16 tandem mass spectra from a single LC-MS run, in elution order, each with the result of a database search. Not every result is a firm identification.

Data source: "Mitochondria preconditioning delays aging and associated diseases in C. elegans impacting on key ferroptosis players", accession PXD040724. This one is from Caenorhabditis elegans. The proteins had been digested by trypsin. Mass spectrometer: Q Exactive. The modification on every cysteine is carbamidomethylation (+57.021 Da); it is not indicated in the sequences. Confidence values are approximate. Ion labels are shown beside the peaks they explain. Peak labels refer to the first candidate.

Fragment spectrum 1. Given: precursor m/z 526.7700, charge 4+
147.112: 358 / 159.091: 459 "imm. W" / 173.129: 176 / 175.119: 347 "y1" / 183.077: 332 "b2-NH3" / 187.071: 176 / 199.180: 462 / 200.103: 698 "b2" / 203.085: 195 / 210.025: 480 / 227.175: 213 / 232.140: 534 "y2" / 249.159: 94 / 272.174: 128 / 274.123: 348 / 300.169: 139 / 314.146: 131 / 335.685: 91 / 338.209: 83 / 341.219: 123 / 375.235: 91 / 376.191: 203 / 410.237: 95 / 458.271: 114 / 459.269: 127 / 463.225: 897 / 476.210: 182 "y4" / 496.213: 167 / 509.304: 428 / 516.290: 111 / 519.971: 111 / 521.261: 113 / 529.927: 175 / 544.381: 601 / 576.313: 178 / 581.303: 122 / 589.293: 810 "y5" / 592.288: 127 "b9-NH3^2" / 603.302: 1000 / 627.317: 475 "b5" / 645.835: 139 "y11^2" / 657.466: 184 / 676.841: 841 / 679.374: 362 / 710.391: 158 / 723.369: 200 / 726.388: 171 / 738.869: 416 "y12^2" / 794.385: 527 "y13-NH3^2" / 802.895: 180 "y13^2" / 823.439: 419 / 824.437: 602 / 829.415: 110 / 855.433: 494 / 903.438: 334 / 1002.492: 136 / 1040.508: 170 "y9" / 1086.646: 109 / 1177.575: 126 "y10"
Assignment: AQLWQWLHHDAKLEDGR as its M+1 isotope 99%
Measured neutral mass: 2103.051 Da (M+1 peak); Order not shown by the fragments: A1-Q2, L3-W4, H9-K12, E14-D15

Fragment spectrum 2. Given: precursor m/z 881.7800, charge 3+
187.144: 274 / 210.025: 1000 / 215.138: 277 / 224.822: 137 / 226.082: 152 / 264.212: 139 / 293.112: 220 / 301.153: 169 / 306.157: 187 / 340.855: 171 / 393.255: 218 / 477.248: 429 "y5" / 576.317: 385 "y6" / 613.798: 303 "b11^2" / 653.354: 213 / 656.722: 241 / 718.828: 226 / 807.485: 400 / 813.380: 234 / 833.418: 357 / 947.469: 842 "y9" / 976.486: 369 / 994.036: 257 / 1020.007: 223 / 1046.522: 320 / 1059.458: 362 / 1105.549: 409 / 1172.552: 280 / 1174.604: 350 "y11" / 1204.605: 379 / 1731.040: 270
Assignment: VGNEWVNKGQNIEQVNWAVGAMAK as its M+1 isotope 90%
Measured neutral mass: 2642.318 Da (M+1 peak); Order not shown by the fragments: V1-N11, I12-E13, Q14-V15, N16-A18, G20-K24

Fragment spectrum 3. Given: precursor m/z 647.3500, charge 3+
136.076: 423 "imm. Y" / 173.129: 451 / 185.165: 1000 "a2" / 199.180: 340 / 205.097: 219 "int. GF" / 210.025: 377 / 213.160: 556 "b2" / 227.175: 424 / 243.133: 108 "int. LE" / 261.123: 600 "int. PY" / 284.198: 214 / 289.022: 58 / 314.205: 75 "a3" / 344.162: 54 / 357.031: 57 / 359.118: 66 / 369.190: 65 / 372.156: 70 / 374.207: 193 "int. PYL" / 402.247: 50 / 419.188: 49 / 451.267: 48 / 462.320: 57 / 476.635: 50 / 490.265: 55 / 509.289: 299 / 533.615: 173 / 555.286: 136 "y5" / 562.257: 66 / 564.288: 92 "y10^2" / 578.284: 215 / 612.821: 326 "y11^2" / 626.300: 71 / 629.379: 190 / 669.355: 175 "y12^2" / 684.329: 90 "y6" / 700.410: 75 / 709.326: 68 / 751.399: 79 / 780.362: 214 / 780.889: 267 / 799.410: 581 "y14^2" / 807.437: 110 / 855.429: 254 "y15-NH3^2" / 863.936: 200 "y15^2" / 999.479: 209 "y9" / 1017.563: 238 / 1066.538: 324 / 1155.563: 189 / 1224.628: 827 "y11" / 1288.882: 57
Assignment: VLEPYLPKESVEGFGFK as its M+1 isotope 99%
Measured neutral mass: 1939.028 Da (M+1 peak); Order not shown by the fragments: V1-L2, P4-Y5, E9-V11, G13-K17

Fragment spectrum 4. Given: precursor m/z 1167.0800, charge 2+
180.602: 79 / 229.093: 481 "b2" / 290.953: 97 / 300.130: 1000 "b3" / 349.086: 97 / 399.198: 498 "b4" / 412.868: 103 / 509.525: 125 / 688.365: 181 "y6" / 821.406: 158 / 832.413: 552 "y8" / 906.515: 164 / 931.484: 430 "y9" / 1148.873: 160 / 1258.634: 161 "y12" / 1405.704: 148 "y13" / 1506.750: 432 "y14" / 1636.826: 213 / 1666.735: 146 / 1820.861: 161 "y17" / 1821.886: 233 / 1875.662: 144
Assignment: NNAVINAETFNNVVGSANELNK as its M+1 isotope 85%; or NNAVIN[Deamidated]AETFNNVVGSANELNK 5%
Deamidation and a 13C precursor both add about 1 Da.
Measured neutral mass: 2332.145 Da (M+1 peak); Order not shown by the fragments: N6-E8, N11-V13, G15-S16, A17-K22

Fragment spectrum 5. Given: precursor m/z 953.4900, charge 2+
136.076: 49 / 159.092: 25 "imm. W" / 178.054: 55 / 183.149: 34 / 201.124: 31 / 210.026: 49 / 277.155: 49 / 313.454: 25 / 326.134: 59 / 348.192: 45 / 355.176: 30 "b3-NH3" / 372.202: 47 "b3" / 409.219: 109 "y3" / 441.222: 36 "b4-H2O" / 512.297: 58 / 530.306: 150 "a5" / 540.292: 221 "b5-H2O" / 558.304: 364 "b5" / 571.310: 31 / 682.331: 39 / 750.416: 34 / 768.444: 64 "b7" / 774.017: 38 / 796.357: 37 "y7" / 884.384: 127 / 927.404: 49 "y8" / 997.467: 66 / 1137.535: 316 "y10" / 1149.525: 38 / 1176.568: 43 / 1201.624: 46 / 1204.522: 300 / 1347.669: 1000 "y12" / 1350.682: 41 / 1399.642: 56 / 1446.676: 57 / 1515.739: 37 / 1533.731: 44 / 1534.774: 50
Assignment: KGWSVPLPIMANSDFSR as its M+1 isotope 90%
Measured neutral mass: 1904.965 Da (M+1 peak); Order not shown by the fragments: K1-W3, S4-V5, P6-L7, P8-I9, A11-D14, F15-R17

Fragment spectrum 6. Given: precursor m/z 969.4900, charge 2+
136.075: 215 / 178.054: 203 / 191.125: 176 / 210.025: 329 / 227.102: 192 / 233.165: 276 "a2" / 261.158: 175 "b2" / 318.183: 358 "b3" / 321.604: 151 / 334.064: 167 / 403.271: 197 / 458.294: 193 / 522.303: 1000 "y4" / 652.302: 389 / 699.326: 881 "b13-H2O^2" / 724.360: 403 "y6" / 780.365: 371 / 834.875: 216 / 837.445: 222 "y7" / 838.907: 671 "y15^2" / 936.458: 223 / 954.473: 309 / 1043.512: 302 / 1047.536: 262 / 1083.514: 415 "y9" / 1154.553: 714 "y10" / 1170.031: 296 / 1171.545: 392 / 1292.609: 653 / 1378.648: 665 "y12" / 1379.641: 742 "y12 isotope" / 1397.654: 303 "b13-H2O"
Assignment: FLGLQSHADMISDSLFR as its M+1 isotope 99%
Measured neutral mass: 1936.965 Da (M+1 peak); Order not shown by the fragments: F1-L2, L4-Q5, S6-H7, D9-M10, S12-D13, S14-R17

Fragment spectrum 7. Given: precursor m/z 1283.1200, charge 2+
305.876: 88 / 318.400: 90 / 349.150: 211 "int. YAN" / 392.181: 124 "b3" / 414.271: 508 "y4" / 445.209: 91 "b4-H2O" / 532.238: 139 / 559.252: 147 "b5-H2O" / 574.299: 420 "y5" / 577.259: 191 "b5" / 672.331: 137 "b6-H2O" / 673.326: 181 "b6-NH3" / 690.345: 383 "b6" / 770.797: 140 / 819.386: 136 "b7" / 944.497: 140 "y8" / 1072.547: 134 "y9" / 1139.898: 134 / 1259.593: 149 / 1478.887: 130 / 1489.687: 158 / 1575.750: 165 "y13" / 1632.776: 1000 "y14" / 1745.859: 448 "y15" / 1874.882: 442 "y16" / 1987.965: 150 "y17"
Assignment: EVYANIELGSTEWQQLECPAVK as its M+1 isotope 90%
Measured neutral mass: 2564.225 Da (M+1 peak); Order not shown by the fragments: E1-Y3, A4-N5, S10-W13, Q15-E17, P19-K22

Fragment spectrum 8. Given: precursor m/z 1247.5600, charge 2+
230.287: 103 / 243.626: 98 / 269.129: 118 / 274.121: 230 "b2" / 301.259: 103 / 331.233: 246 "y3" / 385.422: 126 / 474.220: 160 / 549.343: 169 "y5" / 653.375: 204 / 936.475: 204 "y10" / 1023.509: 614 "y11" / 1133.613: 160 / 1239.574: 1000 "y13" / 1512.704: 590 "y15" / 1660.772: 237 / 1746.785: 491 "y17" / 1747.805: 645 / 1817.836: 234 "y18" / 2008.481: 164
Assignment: LCSDSLASFCISESGAGSDAFALK as its M+1 isotope 90%
Measured neutral mass: 2493.105 Da (M+1 peak); Order not shown by the fragments: L1-C2, S3-L6, S8-F9, C10-I11, S12-E13, G15-D19, A20-F21, A22-K24

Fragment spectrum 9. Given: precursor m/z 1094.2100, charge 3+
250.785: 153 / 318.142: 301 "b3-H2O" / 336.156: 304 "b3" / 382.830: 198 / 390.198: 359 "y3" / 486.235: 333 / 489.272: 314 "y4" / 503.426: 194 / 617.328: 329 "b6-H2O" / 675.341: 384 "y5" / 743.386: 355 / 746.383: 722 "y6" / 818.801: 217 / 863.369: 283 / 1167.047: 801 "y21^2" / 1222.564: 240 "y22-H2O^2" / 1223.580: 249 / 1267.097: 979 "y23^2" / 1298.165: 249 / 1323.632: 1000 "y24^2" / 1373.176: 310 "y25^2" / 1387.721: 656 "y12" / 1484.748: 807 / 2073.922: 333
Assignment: AYTLSVLAQ[Deamidated]CTQSGDSLPADKDIVAWVNEK 55%; or AYTLSVLAQCTQ[Deamidated]SGDSLPADKDIVAWVNEK 10%
Localization is not certain.
Measured neutral mass: 3279.608 Da

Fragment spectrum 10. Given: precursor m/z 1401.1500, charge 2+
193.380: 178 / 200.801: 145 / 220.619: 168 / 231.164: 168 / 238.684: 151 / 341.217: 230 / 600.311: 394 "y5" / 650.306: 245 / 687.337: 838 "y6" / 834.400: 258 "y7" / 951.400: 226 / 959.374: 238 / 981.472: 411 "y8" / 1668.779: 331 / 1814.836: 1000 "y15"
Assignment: NCVNGQEAIFICENGLFFSPEQAR as its M+1 isotope 40%; or NCVN[Deamidated]GQEAIFICENGLFFSPEQAR 15%
Deamidation and a 13C precursor both add about 1 Da.
Measured neutral mass: 2800.285 Da (M+1 peak)

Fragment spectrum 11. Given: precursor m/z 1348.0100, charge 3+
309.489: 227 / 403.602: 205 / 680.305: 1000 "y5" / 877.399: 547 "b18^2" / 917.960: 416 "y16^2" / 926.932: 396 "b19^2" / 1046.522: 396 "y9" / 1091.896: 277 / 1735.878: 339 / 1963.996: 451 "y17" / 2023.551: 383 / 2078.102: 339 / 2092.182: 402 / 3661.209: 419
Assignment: ALEAGMHGDNASGN[Deamidated]SLNLVIIEPSETVFKGPIVPEFCK 25%; or ALEAGMHGDN[Deamidated]ASGNSLNLVIIEPSETVFKGPIVPEFCK 25%; or ALEAGMHGDNASGNSLN[Deamidated]LVIIEPSETVFKGPIVPEFCK 5%
Measured neutral mass: 4041.008 Da

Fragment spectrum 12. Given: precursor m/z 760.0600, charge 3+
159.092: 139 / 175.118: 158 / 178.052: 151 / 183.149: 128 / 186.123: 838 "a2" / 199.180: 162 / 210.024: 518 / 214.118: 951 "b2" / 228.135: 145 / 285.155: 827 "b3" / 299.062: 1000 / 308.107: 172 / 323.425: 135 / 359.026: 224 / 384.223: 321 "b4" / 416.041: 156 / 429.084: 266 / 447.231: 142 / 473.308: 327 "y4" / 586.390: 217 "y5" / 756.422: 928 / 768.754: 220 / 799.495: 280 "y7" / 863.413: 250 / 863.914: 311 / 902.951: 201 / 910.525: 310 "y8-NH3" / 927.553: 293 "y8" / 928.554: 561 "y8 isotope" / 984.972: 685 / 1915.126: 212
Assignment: NVAVSNDFSSTDIQNVINVLK as its M+1 isotope 60%; or NVAVSN[Deamidated]DFSSTDIQNVINVLK 25%
Deamidation and a 13C precursor both add about 1 Da.
Measured neutral mass: 2277.158 Da (M+1 peak)

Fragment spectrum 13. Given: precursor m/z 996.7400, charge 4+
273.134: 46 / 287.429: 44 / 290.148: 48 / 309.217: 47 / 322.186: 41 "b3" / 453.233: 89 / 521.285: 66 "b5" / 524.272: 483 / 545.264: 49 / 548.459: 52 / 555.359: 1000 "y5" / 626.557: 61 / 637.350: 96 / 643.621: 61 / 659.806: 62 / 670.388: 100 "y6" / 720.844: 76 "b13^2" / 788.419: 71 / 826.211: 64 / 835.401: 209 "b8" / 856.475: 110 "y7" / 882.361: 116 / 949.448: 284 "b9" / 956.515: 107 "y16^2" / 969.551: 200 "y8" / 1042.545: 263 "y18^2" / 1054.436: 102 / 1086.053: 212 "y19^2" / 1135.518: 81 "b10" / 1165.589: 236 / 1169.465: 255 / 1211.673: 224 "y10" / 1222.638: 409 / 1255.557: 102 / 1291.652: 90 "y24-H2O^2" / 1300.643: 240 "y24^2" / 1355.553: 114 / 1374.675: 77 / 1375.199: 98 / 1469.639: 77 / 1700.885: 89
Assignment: AIHAQNAENWTFGVDGTSGDLVDMNKLEIWDPLAVR as its M+1 isotope 90%
Measured neutral mass: 3982.931 Da (M+1 peak); Order not shown by the fragments: A1-H3, A4-Q5, N6-E8, T11-F12, V14-T17, G19-D20, L21-K26, L27-E28, P32-R36

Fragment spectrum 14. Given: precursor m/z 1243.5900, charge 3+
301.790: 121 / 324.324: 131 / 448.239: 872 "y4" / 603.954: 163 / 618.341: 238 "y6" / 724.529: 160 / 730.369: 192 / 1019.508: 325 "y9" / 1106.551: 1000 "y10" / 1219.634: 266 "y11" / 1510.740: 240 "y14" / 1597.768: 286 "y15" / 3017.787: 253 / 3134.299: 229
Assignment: AFAAGADIKEMTNNEFATTFSGSFLSNWTAVSDVK as its M+1 isotope 35%; or AFAAGADIKEMTNN[Deamidated]EFATTFSGSFLSNWTAVSDVK 10%; or AFAAGADIKEMTN[Deamidated]NEFATTFSGSFLSNWTAVSDVK 10%
Deamidation and a 13C precursor both add about 1 Da.
Measured neutral mass: 3727.748 Da (M+1 peak)

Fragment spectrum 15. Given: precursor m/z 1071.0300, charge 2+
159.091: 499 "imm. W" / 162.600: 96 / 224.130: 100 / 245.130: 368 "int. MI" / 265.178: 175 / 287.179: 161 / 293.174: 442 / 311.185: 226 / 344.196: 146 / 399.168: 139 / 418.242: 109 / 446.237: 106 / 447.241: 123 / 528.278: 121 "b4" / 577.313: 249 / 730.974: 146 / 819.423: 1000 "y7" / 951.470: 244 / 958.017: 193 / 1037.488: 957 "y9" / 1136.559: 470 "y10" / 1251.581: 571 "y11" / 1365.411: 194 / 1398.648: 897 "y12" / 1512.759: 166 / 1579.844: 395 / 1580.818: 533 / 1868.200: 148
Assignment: LVWETLFDVSMPMTAMIR as its M+1 isotope 90%
Measured neutral mass: 2140.045 Da (M+1 peak); Order not shown by the fragments: L1-E4, T5-L6, S10-M11, P12-R18

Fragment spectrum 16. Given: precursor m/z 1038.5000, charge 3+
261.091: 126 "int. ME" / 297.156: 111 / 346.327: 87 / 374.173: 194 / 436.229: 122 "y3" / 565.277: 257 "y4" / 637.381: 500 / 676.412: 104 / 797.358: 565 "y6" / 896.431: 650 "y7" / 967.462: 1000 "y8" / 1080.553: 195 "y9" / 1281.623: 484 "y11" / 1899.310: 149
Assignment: M[Oxidation]ELIDLEDDTIDAEVLNSLAVTMENFR as its M+1 isotope 90%
Measured neutral mass: 3112.478 Da (M+1 peak); Order not shown by the fragments: M1-L16, N17-S18, T22-M23, N25-R27